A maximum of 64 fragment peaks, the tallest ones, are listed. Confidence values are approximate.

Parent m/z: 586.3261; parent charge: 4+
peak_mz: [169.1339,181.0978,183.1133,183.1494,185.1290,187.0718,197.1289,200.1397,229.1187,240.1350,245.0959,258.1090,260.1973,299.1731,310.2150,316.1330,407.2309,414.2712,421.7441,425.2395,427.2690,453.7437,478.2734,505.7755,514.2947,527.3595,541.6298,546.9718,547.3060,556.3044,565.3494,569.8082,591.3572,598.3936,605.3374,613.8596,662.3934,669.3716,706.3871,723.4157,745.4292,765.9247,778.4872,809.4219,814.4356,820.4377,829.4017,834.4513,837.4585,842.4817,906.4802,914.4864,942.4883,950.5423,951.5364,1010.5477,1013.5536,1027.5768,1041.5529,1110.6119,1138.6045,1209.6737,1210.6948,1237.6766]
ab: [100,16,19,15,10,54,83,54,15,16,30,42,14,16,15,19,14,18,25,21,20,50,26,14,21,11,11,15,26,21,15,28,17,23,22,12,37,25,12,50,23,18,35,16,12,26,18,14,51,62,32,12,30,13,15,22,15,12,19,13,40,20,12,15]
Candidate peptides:
1. AKPVIDMIRGQQVPM(+15.99)ALAM(+15.99)LK [99%]
Elemental formula: C102H180N28O28S3
Precursor error: +2.9 ppm
Intensity explained: 35%
Cleavages seen: 10 of 20
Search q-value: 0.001
From protein: Large ribosomal subunit protein uL22 (rplV, A0A0K2G9U8)
Position in protein: 18-38
Species: Nitrospira moscoviensis
Neutral mass: 2341.275 Da
Order taken from the database: A1-K2, P3-Q11, L20-K21
Explained peaks:
* 183.11 = b2-17
* 200.14 = b2
* 260.20 = y2
* 310.22 = int(PVI)
* 316.13 = int(PM(+15.99)A)
* 407.23 = y3
* 414.27 = y4-64
* 421.74 = y8-64^2
* 425.24 = int(PVID)
* 453.74 = y8^2
* 478.27 = y4
* 527.36 = y5-64
* 591.36 = y5
* 598.39 = y6-64
* 605.34 = b11^2
* 662.39 = y6
* 669.37 = b12^2
* 745.43 = y7-64
* 809.42 = y7
* 842.48 = y8-64
* 906.48 = y8
* 1209.67 = b11

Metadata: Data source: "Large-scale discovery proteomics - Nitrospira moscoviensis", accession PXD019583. Organism of origin: Nitrospira moscoviensis. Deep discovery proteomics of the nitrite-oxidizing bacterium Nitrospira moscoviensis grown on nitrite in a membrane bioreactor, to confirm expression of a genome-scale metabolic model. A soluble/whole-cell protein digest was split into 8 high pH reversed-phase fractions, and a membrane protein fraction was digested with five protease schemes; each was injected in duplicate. Conditions of this sample: strain: M-1; genome: NZ_CP011801.1; material: cells; medium: NOB mineral salts medium with nitrite; setting: membrane bioreactor, steady state; extract: membrane protein fraction (DDM solubilised). Digest: trypsin. Acquisition instrument: Q Exactive.